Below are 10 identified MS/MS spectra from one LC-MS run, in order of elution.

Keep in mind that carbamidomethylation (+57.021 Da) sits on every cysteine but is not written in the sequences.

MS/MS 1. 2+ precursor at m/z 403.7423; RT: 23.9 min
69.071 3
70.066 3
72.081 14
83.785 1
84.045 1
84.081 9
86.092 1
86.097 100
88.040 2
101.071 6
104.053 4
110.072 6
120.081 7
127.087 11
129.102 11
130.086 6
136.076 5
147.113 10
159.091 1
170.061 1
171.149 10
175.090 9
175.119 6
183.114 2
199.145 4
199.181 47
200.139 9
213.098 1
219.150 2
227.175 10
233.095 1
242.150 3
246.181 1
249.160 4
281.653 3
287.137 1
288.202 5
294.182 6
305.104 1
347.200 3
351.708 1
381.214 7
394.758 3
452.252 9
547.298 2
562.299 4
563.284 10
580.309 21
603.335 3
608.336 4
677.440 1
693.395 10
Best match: ILQASFK 0.99
Theoretical neutral mass: 805.4698 Da; Error: +0.3 ppm
Explained peaks:
69.071 3 unknown
70.066 3 unknown
72.081 14 unknown
83.785 1 unknown
84.045 1 immonium Q-NH3
84.081 9 immonium K-NH3
86.092 1 unknown
86.097 100 immonium L/I
88.040 2 unknown
101.071 6 immonium Q
104.053 4 unknown
110.072 6 unknown
120.081 7 immonium F
127.087 11 unknown
129.102 11 y1-H2O
130.086 6 y1-NH3
136.076 5 unknown
147.113 10 y1
159.091 1 unknown
170.061 1 unknown
171.149 10 unknown
175.090 9 unknown
175.119 6 unknown
183.114 2 unknown
199.145 4 unknown
199.181 47 a2
200.139 9 unknown
213.098 1 unknown
219.150 2 unknown
227.175 10 b2
233.095 1 unknown
242.150 3 LQ internal
246.181 1 unknown
249.160 4 unknown
281.653 3 y5-H2O^2
287.137 1 QAS internal
288.202 5 unknown
294.182 6 y2
305.104 1 unknown
347.200 3 y6^2
351.708 1 unknown
381.214 7 y3
394.758 3 unknown
452.252 9 y4
547.298 2 unknown
562.299 4 y5-H2O
563.284 10 y5-NH3
580.309 21 y5
603.335 3 unknown
608.336 4 unknown
677.440 1 unknown
693.395 10 y6

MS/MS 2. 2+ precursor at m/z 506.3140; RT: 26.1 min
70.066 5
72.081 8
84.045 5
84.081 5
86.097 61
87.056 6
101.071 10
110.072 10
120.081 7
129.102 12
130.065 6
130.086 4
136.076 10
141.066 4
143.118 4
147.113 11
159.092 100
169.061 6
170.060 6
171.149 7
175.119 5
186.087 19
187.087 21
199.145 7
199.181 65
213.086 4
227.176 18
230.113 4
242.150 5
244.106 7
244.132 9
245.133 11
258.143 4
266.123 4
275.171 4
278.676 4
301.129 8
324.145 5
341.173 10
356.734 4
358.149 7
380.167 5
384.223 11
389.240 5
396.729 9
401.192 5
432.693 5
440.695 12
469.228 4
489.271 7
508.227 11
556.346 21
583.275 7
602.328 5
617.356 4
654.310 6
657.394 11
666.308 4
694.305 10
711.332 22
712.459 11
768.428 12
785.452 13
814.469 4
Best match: LIQTPALQK 0.98
Theoretical neutral mass: 1010.6124 Da; Error: +1.0 ppm
Explained peaks:
70.066 5 immonium P
72.081 8 unknown
84.045 5 immonium Q-NH3
84.081 5 immonium K-NH3
86.097 61 immonium L/I
87.056 6 unknown
101.071 10 immonium Q
110.072 10 unknown
120.081 7 unknown
129.102 12 y1-H2O
130.065 6 unknown
130.086 4 y1-NH3
136.076 10 unknown
141.066 4 unknown
143.118 4 unknown
147.113 11 y1
159.092 100 unknown
169.061 6 unknown
170.060 6 unknown
171.149 7 unknown
175.119 5 unknown
186.087 19 unknown
187.087 21 unknown
199.145 7 unknown
199.181 65 a2
213.086 4 unknown
227.176 18 b2
230.113 4 unknown
242.150 5 unknown
244.106 7 unknown
244.132 9 unknown
245.133 11 unknown
258.143 4 y2-NH3
266.123 4 unknown
275.171 4 y2
278.676 4 y5^2
301.129 8 unknown
324.145 5 unknown
341.173 10 unknown
356.734 4 unknown
358.149 7 unknown
380.167 5 unknown
384.223 11 y7-H2O^2
389.240 5 unknown
396.729 9 unknown
401.192 5 unknown
432.693 5 unknown
440.695 12 unknown
469.228 4 unknown
489.271 7 unknown
508.227 11 unknown
556.346 21 y5
583.275 7 unknown
602.328 5 unknown
617.356 4 unknown
654.310 6 unknown
657.394 11 y6
666.308 4 unknown
694.305 10 unknown
711.332 22 unknown
712.459 11 unknown
768.428 12 y7-NH3
785.452 13 y7
814.469 4 unknown

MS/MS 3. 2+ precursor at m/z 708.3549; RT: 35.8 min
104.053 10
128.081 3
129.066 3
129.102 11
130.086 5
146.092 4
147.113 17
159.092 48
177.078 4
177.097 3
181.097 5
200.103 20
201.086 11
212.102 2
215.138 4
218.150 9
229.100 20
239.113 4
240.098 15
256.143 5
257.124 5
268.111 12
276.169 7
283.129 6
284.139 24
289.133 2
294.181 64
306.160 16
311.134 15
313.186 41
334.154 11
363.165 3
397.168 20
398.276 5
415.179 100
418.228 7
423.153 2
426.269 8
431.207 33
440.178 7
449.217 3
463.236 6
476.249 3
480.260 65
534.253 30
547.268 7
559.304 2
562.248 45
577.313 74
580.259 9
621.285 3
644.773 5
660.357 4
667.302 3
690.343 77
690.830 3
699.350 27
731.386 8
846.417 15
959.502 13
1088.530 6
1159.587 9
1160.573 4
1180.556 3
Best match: QQAELDALEAEAK 0.99
Theoretical neutral mass: 1414.6940 Da; Error: +0.9 ppm
Explained peaks:
104.053 10 unknown
128.081 3 unknown
129.066 3 unknown
129.102 11 y1-H2O
130.086 5 y1-NH3
146.092 4 unknown
147.113 17 y1
159.092 48 unknown
177.078 4 unknown
177.097 3 unknown
181.097 5 unknown
200.103 20 unknown
201.086 11 unknown
212.102 2 unknown
215.138 4 unknown
218.150 9 y2
229.100 20 unknown
239.113 4 b2-H2O
240.098 15 b2-NH3
256.143 5 unknown
257.124 5 b2
268.111 12 unknown
276.169 7 unknown
283.129 6 unknown
284.139 24 unknown
289.133 2 unknown
294.181 64 unknown
306.160 16 unknown
311.134 15 b3-NH3
313.186 41 unknown
334.154 11 unknown
363.165 3 unknown
397.168 20 unknown
398.276 5 unknown
415.179 100 unknown
418.228 7 y4
423.153 2 unknown
426.269 8 unknown
431.207 33 unknown
440.178 7 b4-NH3
449.217 3 unknown
463.236 6 unknown
476.249 3 unknown
480.260 65 y9^2
534.253 30 unknown
547.268 7 y5
559.304 2 unknown
562.248 45 unknown
577.313 74 unknown
580.259 9 unknown
621.285 3 unknown
644.773 5 unknown
660.357 4 y6
667.302 3 b6-H2O
690.343 77 unknown
690.830 3 unknown
699.350 27 precursor-H2O^2
731.386 8 y7
846.417 15 y8
959.502 13 y9
1088.530 6 y10
1159.587 9 y11
1160.573 4 unknown
1180.556 3 b11-H2O

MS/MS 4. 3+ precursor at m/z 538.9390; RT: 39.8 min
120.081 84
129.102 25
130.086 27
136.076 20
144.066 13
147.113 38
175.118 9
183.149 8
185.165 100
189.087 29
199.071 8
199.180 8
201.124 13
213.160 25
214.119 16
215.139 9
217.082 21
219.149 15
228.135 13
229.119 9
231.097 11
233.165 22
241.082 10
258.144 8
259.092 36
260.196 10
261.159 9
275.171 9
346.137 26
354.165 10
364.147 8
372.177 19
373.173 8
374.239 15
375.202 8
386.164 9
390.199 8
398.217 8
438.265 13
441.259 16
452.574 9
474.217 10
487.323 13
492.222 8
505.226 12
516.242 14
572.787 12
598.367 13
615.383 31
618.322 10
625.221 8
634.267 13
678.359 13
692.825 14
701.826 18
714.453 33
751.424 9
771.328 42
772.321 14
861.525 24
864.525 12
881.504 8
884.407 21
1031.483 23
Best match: LVEEIFIHEDQDK 0.98
Theoretical neutral mass: 1613.7937 Da; Error: +0.9 ppm
Explained peaks:
120.081 84 immonium F
129.102 25 y1-H2O
130.086 27 y1-NH3
136.076 20 unknown
144.066 13 unknown
147.113 38 y1
175.118 9 unknown
183.149 8 unknown
185.165 100 a2
189.087 29 unknown
199.071 8 unknown
199.180 8 unknown
201.124 13 VE-CO internal
213.160 25 b2
214.119 16 unknown
215.139 9 unknown
217.082 21 unknown
219.149 15 unknown
228.135 13 unknown
229.119 9 VE internal
231.097 11 EE-CO internal
233.165 22 IF-CO internal
241.082 10 EE-H2O internal
258.144 8 unknown
259.092 36 EE internal
260.196 10 unknown
261.159 9 IF internal
275.171 9 unknown
346.137 26 unknown
354.165 10 EEI-H2O internal
364.147 8 unknown
372.177 19 EEI internal
373.173 8 y3-NH3
374.239 15 unknown
375.202 8 unknown
386.164 9 y6^2
390.199 8 y3
398.217 8 FIH internal
438.265 13 unknown
441.259 16 unknown
452.574 9 unknown
474.217 10 unknown
487.323 13 unknown
492.222 8 unknown
505.226 12 y4
516.242 14 y8^2
572.787 12 y9^2
598.367 13 unknown
615.383 31 unknown
618.322 10 unknown
625.221 8 unknown
634.267 13 y5
678.359 13 unknown
692.825 14 y11-H2O^2
701.826 18 y11^2
714.453 33 unknown
751.424 9 unknown
771.328 42 y6
772.321 14 unknown
861.525 24 unknown
864.525 12 unknown
881.504 8 unknown
884.407 21 y7
1031.483 23 y8
Further peaks fit a co-eluting peptide: DTFVQIVQK, 2+, precursor 539.30. Ions: b2 at 217.08; y2 at 275.17; b3 at 364.15; y3 at 374.24; y4 at 487.32; y5 at 615.38; y6 at 714.45; y7 at 861.53

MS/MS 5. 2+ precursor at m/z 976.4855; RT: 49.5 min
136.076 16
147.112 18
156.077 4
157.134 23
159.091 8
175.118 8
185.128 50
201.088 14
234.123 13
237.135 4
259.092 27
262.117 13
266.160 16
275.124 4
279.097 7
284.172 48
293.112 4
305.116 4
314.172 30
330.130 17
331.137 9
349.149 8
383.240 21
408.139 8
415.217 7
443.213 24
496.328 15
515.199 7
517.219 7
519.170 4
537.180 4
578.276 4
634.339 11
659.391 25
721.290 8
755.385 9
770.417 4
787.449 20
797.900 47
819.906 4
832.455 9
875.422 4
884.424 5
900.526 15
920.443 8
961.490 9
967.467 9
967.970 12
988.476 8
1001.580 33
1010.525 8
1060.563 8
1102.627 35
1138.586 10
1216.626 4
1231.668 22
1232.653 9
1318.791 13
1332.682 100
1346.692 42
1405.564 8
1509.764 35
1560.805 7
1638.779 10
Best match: LAEEYDETTLQYLVHK 0.99
Theoretical neutral mass: 1950.9575 Da; Error: -0.5 ppm
Explained peaks:
136.076 16 immonium Y
147.112 18 y1
156.077 4 unknown
157.134 23 a2
159.091 8 unknown
175.118 8 unknown
185.128 50 b2
201.088 14 AE internal
234.123 13 unknown
237.135 4 VH internal
259.092 27 EE internal
262.117 13 unknown
266.160 16 y2-H2O
275.124 4 unknown
279.097 7 YD internal
284.172 48 y2
293.112 4 EY internal
305.116 4 unknown
314.172 30 b3
330.130 17 AEE internal
331.137 9 unknown
349.149 8 unknown
383.240 21 y3
408.139 8 EYD internal
415.217 7 a4
443.213 24 b4
496.328 15 y4
515.199 7 unknown
517.219 7 unknown
519.170 4 unknown
537.180 4 EEYD internal
578.276 4 unknown
634.339 11 unknown
659.391 25 y5
721.290 8 unknown
755.385 9 y12^2
770.417 4 y6-NH3
787.449 20 y6
797.900 47 unknown
819.906 4 y13^2
832.455 9 unknown
875.422 4 y14-H2O^2
884.424 5 y14^2
900.526 15 y7
920.443 8 unknown
961.490 9 unknown
967.467 9 precursor-H2O^2
967.970 12 precursor-NH3^2
988.476 8 unknown
1001.580 33 y8
1010.525 8 unknown
1060.563 8 unknown
1102.627 35 y9
1138.586 10 unknown
1216.626 4 unknown
1231.668 22 y10
1232.653 9 unknown
1318.791 13 unknown
1332.682 100 unknown
1346.692 42 y11
1405.564 8 unknown
1509.764 35 y12
1560.805 7 unknown
1638.779 10 y13

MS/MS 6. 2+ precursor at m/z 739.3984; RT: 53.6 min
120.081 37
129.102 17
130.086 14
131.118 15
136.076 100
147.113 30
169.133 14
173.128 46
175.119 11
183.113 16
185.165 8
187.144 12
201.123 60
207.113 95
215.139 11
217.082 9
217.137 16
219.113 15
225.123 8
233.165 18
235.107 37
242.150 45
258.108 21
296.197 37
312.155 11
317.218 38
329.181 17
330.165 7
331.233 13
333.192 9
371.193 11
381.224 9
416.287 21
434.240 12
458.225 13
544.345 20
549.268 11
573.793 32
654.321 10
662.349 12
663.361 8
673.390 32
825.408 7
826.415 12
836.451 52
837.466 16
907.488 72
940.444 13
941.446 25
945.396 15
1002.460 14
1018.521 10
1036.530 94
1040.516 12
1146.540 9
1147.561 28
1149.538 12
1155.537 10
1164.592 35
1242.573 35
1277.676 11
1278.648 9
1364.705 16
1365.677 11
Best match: ISLQEAYEQVGIK 0.99
Theoretical neutral mass: 1476.7824 Da; Error: -0.1 ppm
Explained peaks:
120.081 37 unknown
129.102 17 y1-H2O
130.086 14 y1-NH3
131.118 15 unknown
136.076 100 immonium Y
147.113 30 y1
169.133 14 unknown
173.128 46 a2
175.119 11 unknown
183.113 16 b2-H2O
185.165 8 unknown
187.144 12 unknown
201.123 60 b2
207.113 95 AY-CO internal
215.139 11 unknown
217.082 9 unknown
217.137 16 unknown
219.113 15 unknown
225.123 8 unknown
233.165 18 unknown
235.107 37 AY internal
242.150 45 LQ internal
258.108 21 QE internal
296.197 37 b3-H2O
312.155 11 unknown
317.218 38 y3
329.181 17 SLQ internal
330.165 7 unknown
331.233 13 unknown
333.192 9 unknown
371.193 11 LQE internal
381.224 9 unknown
416.287 21 y4
434.240 12 unknown
458.225 13 SLQE internal
544.345 20 y5
549.268 11 unknown
573.793 32 y10-H2O^2
654.321 10 unknown
662.349 12 unknown
663.361 8 unknown
673.390 32 y6
825.408 7 unknown
826.415 12 unknown
836.451 52 y7
837.466 16 unknown
907.488 72 y8
940.444 13 unknown
941.446 25 unknown
945.396 15 unknown
1002.460 14 unknown
1018.521 10 y9-H2O
1036.530 94 y9
1040.516 12 unknown
1146.540 9 unknown
1147.561 28 y10-NH3
1149.538 12 unknown
1155.537 10 unknown
1164.592 35 y10
1242.573 35 unknown
1277.676 11 y11
1278.648 9 unknown
1364.705 16 y12
1365.677 11 unknown

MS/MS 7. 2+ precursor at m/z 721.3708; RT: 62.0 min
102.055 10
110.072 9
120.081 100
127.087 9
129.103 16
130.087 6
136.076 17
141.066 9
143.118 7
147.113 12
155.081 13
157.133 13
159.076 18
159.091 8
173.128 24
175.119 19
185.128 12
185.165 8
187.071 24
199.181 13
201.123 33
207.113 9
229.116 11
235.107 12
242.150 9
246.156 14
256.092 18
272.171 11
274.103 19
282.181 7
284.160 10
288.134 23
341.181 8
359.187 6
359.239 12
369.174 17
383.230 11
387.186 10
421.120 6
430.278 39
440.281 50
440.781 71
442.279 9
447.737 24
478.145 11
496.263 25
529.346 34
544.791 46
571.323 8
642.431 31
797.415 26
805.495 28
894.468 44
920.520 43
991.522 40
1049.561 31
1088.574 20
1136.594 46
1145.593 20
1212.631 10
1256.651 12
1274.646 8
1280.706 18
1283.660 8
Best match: GTFSEDYLVALAR 0.99
Theoretical neutral mass: 1440.7249 Da; Error: +1.5 ppm
Explained peaks:
102.055 10 immonium E
110.072 9 unknown
120.081 100 immonium F
127.087 9 unknown
129.103 16 unknown
130.087 6 unknown
136.076 17 immonium Y
141.066 9 b2-H2O
143.118 7 unknown
147.113 12 unknown
155.081 13 unknown
157.133 13 unknown
159.076 18 b2
159.091 8 unknown
173.128 24 unknown
175.119 19 y1
185.128 12 unknown
185.165 8 unknown
187.071 24 unknown
199.181 13 unknown
201.123 33 unknown
207.113 9 unknown
229.116 11 unknown
235.107 12 unknown
242.150 9 unknown
246.156 14 y2
256.092 18 unknown
272.171 11 unknown
274.103 19 unknown
282.181 7 unknown
284.160 10 unknown
288.134 23 b3-H2O
341.181 8 unknown
359.187 6 unknown
359.239 12 y3
369.174 17 unknown
383.230 11 unknown
387.186 10 unknown
421.120 6 unknown
430.278 39 y4
440.281 50 unknown
440.781 71 unknown
442.279 9 unknown
447.737 24 unknown
478.145 11 unknown
496.263 25 unknown
529.346 34 y5
544.791 46 unknown
571.323 8 unknown
642.431 31 y6
797.415 26 unknown
805.495 28 y7
894.468 44 unknown
920.520 43 y8
991.522 40 unknown
1049.561 31 y9
1088.574 20 unknown
1136.594 46 y10
1145.593 20 unknown
1212.631 10 unknown
1256.651 12 unknown
1274.646 8 unknown
1280.706 18 unknown
1283.660 8 y11

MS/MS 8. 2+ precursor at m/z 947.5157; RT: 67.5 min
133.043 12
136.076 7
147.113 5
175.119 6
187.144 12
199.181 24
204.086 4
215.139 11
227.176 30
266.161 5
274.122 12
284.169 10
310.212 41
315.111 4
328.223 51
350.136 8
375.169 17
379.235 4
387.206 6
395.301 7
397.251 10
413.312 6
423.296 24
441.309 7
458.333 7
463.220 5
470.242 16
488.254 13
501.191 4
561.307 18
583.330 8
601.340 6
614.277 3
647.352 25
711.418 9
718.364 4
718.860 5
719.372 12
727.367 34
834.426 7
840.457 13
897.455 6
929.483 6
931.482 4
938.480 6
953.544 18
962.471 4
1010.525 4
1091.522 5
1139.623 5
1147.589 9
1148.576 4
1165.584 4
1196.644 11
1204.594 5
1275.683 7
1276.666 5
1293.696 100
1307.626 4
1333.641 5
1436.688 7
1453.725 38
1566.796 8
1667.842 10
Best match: LITICPGWIESNILHK 0.99
Theoretical neutral mass: 1893.0182 Da; Error: -0.7 ppm
Explained peaks:
133.043 12 immonium C(cam)
136.076 7 unknown
147.113 5 y1
175.119 6 unknown
187.144 12 IT-CO internal
199.181 24 a2
204.086 4 unknown
215.139 11 IT internal
227.176 30 b2
266.161 5 y2-H2O
274.122 12 IC internal
284.169 10 y2
310.212 41 b3-H2O
315.111 4 CPG internal
328.223 51 b3
350.136 8 unknown
375.169 17 TIC internal
379.235 4 unknown
387.206 6 unknown
395.301 7 unknown
397.251 10 y3
413.312 6 a4
423.296 24 b4-H2O
441.309 7 b4
458.333 7 unknown
463.220 5 unknown
470.242 16 unknown
488.254 13 ITIC internal
501.191 4 CPGW internal
561.307 18 y9-H2O^2
583.330 8 b5-H2O
601.340 6 b5
614.277 3 unknown
647.352 25 y11^2
711.418 9 y6
718.364 4 y12-H2O^2
718.860 5 y12-NH3^2
719.372 12 unknown
727.367 34 y12^2
834.426 7 y14^2
840.457 13 y7
897.455 6 unknown
929.483 6 unknown
931.482 4 unknown
938.480 6 unknown
953.544 18 y8
962.471 4 unknown
1010.525 4 unknown
1091.522 5 unknown
1139.623 5 y9
1147.589 9 unknown
1148.576 4 unknown
1165.584 4 unknown
1196.644 11 y10
1204.594 5 unknown
1275.683 7 y11-H2O
1276.666 5 y11-NH3
1293.696 100 y11
1307.626 4 unknown
1333.641 5 unknown
1436.688 7 y12-NH3
1453.725 38 y12
1566.796 8 y13
1667.842 10 y14

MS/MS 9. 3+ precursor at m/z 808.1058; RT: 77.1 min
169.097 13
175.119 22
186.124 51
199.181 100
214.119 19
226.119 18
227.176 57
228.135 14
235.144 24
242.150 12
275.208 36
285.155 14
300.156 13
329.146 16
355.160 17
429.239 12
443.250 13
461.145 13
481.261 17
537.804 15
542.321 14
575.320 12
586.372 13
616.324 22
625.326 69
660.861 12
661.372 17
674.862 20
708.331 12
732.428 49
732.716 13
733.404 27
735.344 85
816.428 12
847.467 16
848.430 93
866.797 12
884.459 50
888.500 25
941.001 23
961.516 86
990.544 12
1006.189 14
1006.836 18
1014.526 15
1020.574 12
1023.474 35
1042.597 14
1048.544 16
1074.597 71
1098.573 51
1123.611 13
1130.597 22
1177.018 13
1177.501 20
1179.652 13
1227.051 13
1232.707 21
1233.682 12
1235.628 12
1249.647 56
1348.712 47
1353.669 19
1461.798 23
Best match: LLTDVLHDLNDVLLICQGDKK 0.99
Theoretical neutral mass: 2421.2937 Da; Error: +0.8 ppm
Explained peaks:
169.097 13 unknown
175.119 22 unknown
186.124 51 unknown
199.181 100 a2
214.119 19 unknown
226.119 18 unknown
227.176 57 b2
228.135 14 LN internal
235.144 24 unknown
242.150 12 unknown
275.208 36 y2
285.155 14 unknown
300.156 13 unknown
329.146 16 NDV internal
355.160 17 unknown
429.239 12 LTDV internal
443.250 13 b4
461.145 13 CQGD internal
481.261 17 y8^2
537.804 15 y9^2
542.321 14 b5
575.320 12 y5
586.372 13 unknown
616.324 22 b11-H2O^2
625.326 69 b11^2
660.861 12 unknown
661.372 17 unknown
674.862 20 b12^2
708.331 12 unknown
732.428 49 unknown
732.716 13 y19^3
733.404 27 unknown
735.344 85 y6
816.428 12 unknown
847.467 16 unknown
848.430 93 y7
866.797 12 unknown
884.459 50 y15^2
888.500 25 unknown
941.001 23 y16^2
961.516 86 y8
990.544 12 y17^2
1006.189 14 unknown
1006.836 18 unknown
1014.526 15 unknown
1020.574 12 b9
1023.474 35 unknown
1042.597 14 unknown
1048.544 16 unknown
1074.597 71 y9
1098.573 51 y19^2
1123.611 13 unknown
1130.597 22 unknown
1177.018 13 unknown
1177.501 20 unknown
1179.652 13 unknown
1227.051 13 unknown
1232.707 21 unknown
1233.682 12 unknown
1235.628 12 unknown
1249.647 56 b11
1348.712 47 b12
1353.669 19 unknown
1461.798 23 b13

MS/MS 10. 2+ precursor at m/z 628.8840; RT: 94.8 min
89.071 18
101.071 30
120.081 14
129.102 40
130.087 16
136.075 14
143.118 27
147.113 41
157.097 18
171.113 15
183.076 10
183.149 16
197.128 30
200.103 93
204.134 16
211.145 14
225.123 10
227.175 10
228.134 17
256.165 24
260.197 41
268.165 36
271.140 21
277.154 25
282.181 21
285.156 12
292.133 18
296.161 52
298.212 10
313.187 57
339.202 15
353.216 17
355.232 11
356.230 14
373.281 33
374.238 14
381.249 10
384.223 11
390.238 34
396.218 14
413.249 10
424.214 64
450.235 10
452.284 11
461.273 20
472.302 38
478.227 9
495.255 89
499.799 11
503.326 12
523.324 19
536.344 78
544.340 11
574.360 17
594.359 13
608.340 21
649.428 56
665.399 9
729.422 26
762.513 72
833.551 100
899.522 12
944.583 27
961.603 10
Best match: [Gln->pyro-Glu]-QLAQALIYLLK 0.99
Theoretical neutral mass: 1255.7540 Da; Error: -0.4 ppm
Explained peaks:
89.071 18 unknown
101.071 30 immonium Q
120.081 14 unknown
129.102 40 y1-H2O
130.087 16 y1-NH3
136.075 14 immonium Y
143.118 27 unknown
147.113 41 y1
157.097 18 unknown
171.113 15 unknown
183.076 10 unknown
183.149 16 unknown
197.128 30 a2
200.103 93 AQ internal
204.134 16 unknown
211.145 14 unknown
225.123 10 b2
227.175 10 LI internal
228.134 17 unknown
256.165 24 unknown
260.197 41 y2
268.165 36 a3
271.140 21 AQA internal
277.154 25 IY internal
282.181 21 unknown
285.156 12 unknown
292.133 18 unknown
296.161 52 b3
298.212 10 ALI internal
313.187 57 LAQ internal
339.202 15 unknown
353.216 17 unknown
355.232 11 unknown
356.230 14 unknown
373.281 33 y3
374.238 14 unknown
381.249 10 unknown
384.223 11 LAQA internal
390.238 34 LIY internal
396.218 14 unknown
413.249 10 unknown
424.214 64 b4
450.235 10 unknown
452.284 11 unknown
461.273 20 ALIY internal
472.302 38 unknown
478.227 9 b5-NH3
495.255 89 b5
499.799 11 unknown
503.326 12 LIYL internal
523.324 19 unknown
536.344 78 y4
544.340 11 unknown
574.360 17 unknown
594.359 13 unknown
608.340 21 b6
649.428 56 y5
665.399 9 unknown
729.422 26 unknown
762.513 72 y6
833.551 100 y7
899.522 12 unknown
944.583 27 y8-NH3
961.603 10 y8

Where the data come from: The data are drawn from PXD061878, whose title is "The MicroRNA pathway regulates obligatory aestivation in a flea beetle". Sample: Psylliodes chrysocephalus. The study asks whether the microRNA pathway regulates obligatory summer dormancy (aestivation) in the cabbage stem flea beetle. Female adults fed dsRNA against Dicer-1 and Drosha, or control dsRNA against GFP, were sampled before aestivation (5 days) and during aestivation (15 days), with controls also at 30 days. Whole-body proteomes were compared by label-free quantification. Sample conditions: material: whole body, adult females (pool of 4). The proteins had been digested by trypsin. Recorded with HCD fragmentation (instrument: Q Exactive).